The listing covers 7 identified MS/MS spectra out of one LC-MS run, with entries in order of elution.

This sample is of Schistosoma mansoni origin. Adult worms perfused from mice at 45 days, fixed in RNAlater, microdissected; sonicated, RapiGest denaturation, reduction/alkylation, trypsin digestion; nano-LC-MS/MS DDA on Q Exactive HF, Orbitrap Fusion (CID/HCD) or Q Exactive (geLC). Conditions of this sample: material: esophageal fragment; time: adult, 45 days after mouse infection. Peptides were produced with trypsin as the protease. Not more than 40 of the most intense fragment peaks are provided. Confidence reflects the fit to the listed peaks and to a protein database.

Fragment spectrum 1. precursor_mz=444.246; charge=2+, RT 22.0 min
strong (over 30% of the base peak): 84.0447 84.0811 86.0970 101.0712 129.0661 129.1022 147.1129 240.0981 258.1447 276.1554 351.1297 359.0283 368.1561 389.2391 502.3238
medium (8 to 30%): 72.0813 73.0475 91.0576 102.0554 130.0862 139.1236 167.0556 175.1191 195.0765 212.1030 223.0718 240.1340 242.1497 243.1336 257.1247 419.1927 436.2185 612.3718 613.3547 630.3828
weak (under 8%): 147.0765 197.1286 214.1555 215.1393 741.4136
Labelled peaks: L/I immonium 86.0970, E-H2O immonium 84.0447, y3 389.2391, y1 147.1129, b3-H2O 368.1561, b2-H2O 240.0981, y2-H2O 258.1447, y2 276.1554, y1-H2O 129.1022, Q immonium 101.0712, y4 502.3238, K-NH3 immonium 84.0811, y5-NH3 613.3547, y1-NH3 130.0862, a1 102.0554, y5 630.3828, internal IE 243.1336, y5-H2O 612.3718, internal QI 242.1497, internal QQ 257.1247, y6-NH3 741.4136, internal QI-CO 214.1555, internal IE-CO 215.1393
Likeliest peptide: EQQIIEK
How sure: near certain, 99%
Explained intensity: 68%
Bonds covered: 5 of 6
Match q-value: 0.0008
Protein match: Vesicle-fusing ATPase (G4VMW9)
Location: 692-698

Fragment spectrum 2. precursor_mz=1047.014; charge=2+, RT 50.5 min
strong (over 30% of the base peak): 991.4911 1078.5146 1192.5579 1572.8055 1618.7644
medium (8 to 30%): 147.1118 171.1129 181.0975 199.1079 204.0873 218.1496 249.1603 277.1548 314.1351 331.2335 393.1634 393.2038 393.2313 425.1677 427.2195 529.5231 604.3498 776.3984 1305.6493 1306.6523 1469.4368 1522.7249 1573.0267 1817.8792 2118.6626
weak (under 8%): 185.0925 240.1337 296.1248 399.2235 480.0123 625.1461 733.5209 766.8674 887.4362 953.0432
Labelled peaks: y15 1618.7644, y10 1078.5146, y11 1192.5579, y9 991.4911, a2 249.1603, internal PT-CO 171.1129, internal PSE 314.1351, internal PT 199.1079, y3 331.2335, y7 776.3984, y12 isotope 1306.6523, y5 604.3498, y2 218.1496, y12 1305.6493, y1 147.1118, b2 277.1548, internal PT-H2O 181.0975, internal PSEL 427.2195, internal PSE-H2O 296.1248, y8-NH3 887.4362, internal PS 185.0925
Likeliest peptide: LYPTPSELNSSQGDC[+57.0215]IIAK
How sure: near certain, 99%
Explained intensity: 64%
Bonds covered: 11 of 18
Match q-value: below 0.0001
Protein match: Putative multiple pdz domain protein (A0A3Q0KQL5)
Location: 312-330

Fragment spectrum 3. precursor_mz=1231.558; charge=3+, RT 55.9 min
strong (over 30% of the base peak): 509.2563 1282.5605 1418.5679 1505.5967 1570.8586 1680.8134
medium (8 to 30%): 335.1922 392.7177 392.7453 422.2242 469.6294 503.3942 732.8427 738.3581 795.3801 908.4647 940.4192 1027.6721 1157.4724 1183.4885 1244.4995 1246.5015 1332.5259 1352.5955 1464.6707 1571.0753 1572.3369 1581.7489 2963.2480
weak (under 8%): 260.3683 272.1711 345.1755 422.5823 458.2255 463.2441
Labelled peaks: y15 1505.5967, b12 1282.5605, y5 509.2563, b16 1680.8134, y14 1418.5679, b14-H2O 1464.6707, b8 908.4647, y7 738.3581, y11 1157.4724, y12 1244.4995, b7 795.3801, y9 940.4192, b15 1581.7489, b14-H2O 2+ 732.8427, y4 422.2242, y3 335.1922, internal STGV 345.1755
Likeliest peptide: LVVC[+57.0215]GHELSGDDLSVVYSTGVSSSSGC[+57.0215]SDTQSSTSK
How sure: very likely, 90%
Explained intensity: 62%
Bonds covered: 14 of 35
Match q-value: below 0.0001
Protein match: Isoleucine--tRNA ligase, cytoplasmic (A0A3Q0KEX5)
Location: 961-996

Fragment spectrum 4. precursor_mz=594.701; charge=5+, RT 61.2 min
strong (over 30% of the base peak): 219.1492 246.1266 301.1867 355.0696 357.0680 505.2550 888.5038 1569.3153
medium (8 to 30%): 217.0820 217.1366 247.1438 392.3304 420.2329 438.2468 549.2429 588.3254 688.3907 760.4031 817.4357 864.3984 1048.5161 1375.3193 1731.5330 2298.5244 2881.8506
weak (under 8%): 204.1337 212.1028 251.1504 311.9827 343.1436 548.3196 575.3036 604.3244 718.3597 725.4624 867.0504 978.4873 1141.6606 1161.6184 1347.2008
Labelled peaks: a2 219.1492, y3 301.1867, y8 888.5038, b2 247.1438, y4-H2O 420.2329, y4 438.2468, y6 688.3907, b8-H2O 978.4873, y10 1161.6184, y5 575.3036, y2 204.1337
Likeliest peptide: FVTDIWHPNIAQDGDVC[+57.0215]ISILHHPGK
How sure: very likely, 90%
Explained intensity: 36%
Bonds covered: 8 of 25
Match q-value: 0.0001
Protein match: E2 ubiquitin-conjugating enzyme (G4V624)
Location: 74-99

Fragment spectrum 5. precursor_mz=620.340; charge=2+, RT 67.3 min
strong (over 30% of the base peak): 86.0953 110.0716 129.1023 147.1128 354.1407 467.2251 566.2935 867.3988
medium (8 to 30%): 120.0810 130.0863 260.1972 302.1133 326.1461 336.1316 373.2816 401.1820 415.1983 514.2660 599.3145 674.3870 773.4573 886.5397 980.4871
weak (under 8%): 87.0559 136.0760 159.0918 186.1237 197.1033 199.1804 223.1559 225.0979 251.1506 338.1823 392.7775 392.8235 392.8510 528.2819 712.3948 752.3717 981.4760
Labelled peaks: L/I immonium 86.0953, b7 867.3988, H immonium 110.0716, b4 467.2251, b3 354.1407, b5 566.2935, y1-H2O 129.1023, y1 147.1128, y1-NH3 130.0863, y6 773.4573, y7 886.5397, a3 326.1461, internal LVWD 514.2660, internal VWD 401.1820, b3-H2O 336.1316, y2 260.1972, y5 674.3870, internal WD 302.1133, b8 980.4871, internal WDL 415.1983, y3 373.2816, internal HL 251.1506, b6 752.3717, internal SH-CO 197.1033, internal WDLI 528.2819, internal SH 225.0979, internal SHL 338.1823, internal HL-CO 223.1559, W immonium 159.0918
Likeliest peptide: [+42.0106]-SSHLVWDLIK
How sure: near certain, 99%
Explained intensity: 92%
Bonds covered: 7 of 9
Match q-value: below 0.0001
Protein match: Large ribosomal subunit protein eL28 (G4VSC8)
Location: 2-11

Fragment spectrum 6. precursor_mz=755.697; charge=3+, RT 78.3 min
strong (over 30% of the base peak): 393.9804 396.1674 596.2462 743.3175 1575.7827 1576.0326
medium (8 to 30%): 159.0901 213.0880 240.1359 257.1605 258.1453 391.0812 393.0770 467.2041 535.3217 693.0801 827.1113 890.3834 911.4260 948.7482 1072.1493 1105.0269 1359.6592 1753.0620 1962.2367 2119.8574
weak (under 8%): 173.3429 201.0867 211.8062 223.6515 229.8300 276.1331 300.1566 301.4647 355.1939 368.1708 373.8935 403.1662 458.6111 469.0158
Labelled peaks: b6 743.3175, b5 596.2462, b3 396.1674, b4 467.2041, W immonium 159.0901, b7 890.3834, y2-NH3 258.1453, y2-H2O 257.1605, y4 535.3217, a3 368.1708, internal ADL 300.1566
Likeliest peptide: [-17.0265]-QFHAEFFQPDKWADLFQK
How sure: very likely, 90%
Explained intensity: 40%
Bonds covered: 6 of 17
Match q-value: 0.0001
Protein match: alpha-L-fucosidase (A0A3Q0KP50)
Location: 108-125

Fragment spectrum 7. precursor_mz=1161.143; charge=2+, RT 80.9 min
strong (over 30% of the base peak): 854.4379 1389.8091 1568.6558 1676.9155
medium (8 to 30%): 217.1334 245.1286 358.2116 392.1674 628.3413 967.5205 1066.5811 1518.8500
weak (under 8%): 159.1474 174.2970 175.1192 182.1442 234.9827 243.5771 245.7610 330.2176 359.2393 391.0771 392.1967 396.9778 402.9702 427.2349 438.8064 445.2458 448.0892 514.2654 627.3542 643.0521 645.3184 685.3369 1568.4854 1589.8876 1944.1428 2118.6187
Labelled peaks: y13 1389.8091, y16 1676.9155, y8 854.4379, y14 1518.8500, y6 628.3413, internal PF 245.1286, y9 967.5205, internal PF-CO 217.1334, internal LPF 358.2116, y10 1066.5811, y3 359.2393, y15 1589.8876, internal SLPF 445.2458, b5-H2O 514.2654, y1 175.1192, b6-H2O 627.3542
Likeliest peptide: SSLPFISAEPLIVLPEGPDAIR
How sure: very likely, 90%
Explained intensity: 72%
Bonds covered: 10 of 21
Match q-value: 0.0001
Protein match: Titin (A0A5K4F423)
Location: 5668-5689